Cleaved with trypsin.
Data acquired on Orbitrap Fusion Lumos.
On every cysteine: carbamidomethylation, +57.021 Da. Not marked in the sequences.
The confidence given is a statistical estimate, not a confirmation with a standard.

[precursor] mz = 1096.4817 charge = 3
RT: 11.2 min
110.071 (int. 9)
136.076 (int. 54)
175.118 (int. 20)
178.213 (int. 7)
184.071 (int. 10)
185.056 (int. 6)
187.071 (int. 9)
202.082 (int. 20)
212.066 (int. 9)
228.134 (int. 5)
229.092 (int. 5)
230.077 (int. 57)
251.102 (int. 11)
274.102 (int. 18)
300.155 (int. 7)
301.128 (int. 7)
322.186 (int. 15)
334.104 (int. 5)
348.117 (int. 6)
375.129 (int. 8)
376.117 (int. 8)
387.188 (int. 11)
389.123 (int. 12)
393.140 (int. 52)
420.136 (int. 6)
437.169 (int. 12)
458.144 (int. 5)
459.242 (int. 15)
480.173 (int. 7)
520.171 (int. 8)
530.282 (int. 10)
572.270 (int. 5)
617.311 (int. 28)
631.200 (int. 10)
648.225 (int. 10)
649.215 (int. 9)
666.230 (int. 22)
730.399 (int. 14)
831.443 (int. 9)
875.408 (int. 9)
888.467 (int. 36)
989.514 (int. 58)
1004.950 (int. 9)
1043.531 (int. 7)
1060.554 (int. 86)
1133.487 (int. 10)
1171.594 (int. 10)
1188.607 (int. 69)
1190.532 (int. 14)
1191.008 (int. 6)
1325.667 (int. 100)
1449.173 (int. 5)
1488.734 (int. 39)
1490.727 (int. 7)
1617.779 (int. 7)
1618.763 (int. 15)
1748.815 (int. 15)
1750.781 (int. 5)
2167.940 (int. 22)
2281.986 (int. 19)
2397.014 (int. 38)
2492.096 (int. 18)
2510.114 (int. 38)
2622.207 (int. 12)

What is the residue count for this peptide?
It has 28 residues.

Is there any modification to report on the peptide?
Negative.

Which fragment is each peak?
imm. H at 110.071; imm. Y at 136.076; y1 at 175.118; int. GE at 187.071; a2 at 202.082; b2-H2O at 212.066; int. LN at 228.134; int. NN at 229.092; b2 at 230.077; int. YS at 251.102; int. SGE at 274.102; y5-H2O++ at 300.155; int. YH at 301.128; y2 at 322.186; b3-H2O at 375.129; b3-NH3 at 376.117; int. SGEI at 387.188; int. NNC at 389.123; b3 at 393.140; int. CCV at 420.136; int. YSGE at 437.169; y3 at 459.242; b4 at 480.173; b5-NH3 at 520.171; y4 at 530.282; y5 at 617.311; b6-H2O at 648.225; b6-NH3 at 649.215; b6 at 666.230; y6 at 730.399; y7 at 831.443; y8 at 888.467; y9 at 989.514; y10-NH3 at 1043.531; y10 at 1060.554; y11-NH3 at 1171.594; y11 at 1188.607; y12 at 1325.667; y13 at 1488.734; y14 at 1617.779; y15 at 1748.815; y18 at 2167.940; y19 at 2281.986; y21-NH3 at 2492.096; y22 at 2622.207

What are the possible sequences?
NDYSGEILNNCCVMEYHQATGTLSAHFR
Confidence: very strong, 99%
Runners-up: -